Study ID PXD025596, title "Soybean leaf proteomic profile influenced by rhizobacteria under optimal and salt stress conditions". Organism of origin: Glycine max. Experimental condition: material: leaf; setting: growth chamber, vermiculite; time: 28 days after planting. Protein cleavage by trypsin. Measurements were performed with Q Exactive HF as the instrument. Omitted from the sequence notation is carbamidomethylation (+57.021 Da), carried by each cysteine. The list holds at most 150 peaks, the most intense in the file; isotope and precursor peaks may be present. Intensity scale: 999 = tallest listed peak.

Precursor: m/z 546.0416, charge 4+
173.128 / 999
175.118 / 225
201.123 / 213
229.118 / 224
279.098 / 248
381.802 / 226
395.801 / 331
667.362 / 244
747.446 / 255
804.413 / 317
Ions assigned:
175.12	y1
667.36	y6
804.41	y7
201.12	b2
173.13	a2
229.12	LD internal
279.10	YD internal
Suggested sequence: SIYDSPILDLLFHGAQVHR
Confidence: 0.60
Alternative assignments: none
Measured neutral mass: 2180.137 Da